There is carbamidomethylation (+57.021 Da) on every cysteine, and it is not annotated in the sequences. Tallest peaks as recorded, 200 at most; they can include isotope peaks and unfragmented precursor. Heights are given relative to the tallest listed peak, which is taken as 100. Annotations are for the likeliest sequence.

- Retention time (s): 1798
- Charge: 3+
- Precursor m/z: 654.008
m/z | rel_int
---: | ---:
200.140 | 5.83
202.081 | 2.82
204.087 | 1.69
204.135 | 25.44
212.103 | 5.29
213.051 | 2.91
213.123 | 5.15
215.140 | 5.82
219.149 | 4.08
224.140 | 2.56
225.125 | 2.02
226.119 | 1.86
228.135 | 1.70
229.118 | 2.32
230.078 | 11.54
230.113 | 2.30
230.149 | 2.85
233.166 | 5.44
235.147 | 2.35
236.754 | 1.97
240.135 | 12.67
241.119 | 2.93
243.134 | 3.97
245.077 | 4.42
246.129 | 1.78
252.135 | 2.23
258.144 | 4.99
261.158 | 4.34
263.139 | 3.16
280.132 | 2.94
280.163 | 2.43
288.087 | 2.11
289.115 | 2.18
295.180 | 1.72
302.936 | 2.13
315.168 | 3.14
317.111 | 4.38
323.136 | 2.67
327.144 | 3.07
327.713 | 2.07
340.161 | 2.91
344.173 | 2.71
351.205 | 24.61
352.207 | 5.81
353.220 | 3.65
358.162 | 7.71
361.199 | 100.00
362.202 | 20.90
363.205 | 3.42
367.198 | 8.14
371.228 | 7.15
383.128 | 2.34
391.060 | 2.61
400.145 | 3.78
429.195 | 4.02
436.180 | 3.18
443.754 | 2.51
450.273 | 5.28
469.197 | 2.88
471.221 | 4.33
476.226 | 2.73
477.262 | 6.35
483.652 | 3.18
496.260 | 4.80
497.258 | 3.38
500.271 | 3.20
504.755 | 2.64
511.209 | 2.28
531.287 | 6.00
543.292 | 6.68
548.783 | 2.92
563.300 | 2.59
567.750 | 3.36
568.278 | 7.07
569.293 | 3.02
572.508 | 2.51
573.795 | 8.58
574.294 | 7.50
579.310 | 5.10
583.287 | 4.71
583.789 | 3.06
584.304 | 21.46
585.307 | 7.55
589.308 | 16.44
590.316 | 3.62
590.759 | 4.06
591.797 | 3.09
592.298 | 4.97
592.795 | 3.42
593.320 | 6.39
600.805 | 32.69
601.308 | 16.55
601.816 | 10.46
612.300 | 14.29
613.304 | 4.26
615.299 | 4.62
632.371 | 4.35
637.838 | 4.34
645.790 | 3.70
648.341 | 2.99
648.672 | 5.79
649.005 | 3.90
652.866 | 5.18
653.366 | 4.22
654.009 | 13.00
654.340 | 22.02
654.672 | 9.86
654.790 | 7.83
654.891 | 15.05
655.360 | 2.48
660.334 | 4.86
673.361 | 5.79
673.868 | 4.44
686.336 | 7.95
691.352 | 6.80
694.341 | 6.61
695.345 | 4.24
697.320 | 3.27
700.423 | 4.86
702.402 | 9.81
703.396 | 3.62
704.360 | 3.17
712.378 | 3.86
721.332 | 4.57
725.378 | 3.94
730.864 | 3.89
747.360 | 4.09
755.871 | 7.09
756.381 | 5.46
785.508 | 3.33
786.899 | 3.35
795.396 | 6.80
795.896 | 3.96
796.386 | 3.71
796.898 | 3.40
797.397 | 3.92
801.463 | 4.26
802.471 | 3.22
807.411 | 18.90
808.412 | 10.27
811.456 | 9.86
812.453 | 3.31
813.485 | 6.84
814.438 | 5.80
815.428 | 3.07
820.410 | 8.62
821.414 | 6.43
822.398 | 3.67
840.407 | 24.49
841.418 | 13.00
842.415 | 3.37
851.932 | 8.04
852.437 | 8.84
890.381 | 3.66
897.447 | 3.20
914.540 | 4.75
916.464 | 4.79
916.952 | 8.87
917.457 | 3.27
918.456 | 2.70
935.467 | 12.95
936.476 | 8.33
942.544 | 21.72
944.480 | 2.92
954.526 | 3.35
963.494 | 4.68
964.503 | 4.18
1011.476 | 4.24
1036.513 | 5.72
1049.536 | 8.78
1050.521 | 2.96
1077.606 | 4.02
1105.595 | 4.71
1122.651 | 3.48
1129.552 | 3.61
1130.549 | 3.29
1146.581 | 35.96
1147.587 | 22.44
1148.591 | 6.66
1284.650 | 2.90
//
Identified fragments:
ion	m/z
y11	1146.581
y2	204.135
y3	351.205
y11 iso1	1147.587
parent 3+ iso1	654.340
y7	807.411
parent 3+	654.009
y9	935.467
b2-H2O	240.135
y7 iso1	808.412
parent 3+ iso2	654.672
y16 2+ iso1	852.437
y10	1049.536
y11 2+	573.795
y9 iso1	936.476
y16 2+	851.932
b6	686.336
internal IED	358.162
y11 2+ iso1	574.294
b3	371.228
b14 2+	755.871
b13 2+	691.352
y15 2+	795.396
y11 iso2	1148.591
y6	694.341
y3 iso1	352.207
b7	814.438
parent-NH3 3+ iso1	648.672
y13 2+	673.361
y4	450.273
y5	579.310
b2	258.144
y17 2+	916.464
b5	615.299
y13 2+ iso1	673.868
y12 2+	637.838
y6 iso1	695.345
b14-NH3 2+	747.360
internal IEDA	429.195
y15 2+ iso1	795.896
b7-NH3	797.397
parent-NH3 3+ iso2	649.005
y14 2+	730.864
b15-H2O 2+	796.386
b3-H2O	353.220
y11-NH3	1129.552
y11-NH3 iso1	1130.549
b4	500.271
internal DAK	315.168
parent-NH3 3+	648.341
b2-NH3	241.119
internal PNGA	340.161
a2	230.149
b9-NH3 2+	504.755
Candidate: KEIEDAKPNGALDEVFGK (0.99)
Calculated mass: 1958.9949 Da
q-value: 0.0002
Measured neutral mass: 1959.002 Da

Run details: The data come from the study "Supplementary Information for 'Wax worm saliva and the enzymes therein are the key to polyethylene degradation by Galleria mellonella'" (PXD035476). Material from Galleria mellonella was analysed. Sample conditions: material: saliva; time: larva; medium: beeswax. Digestion of the proteins employed trypsin. Instrument | Q Exactive HF.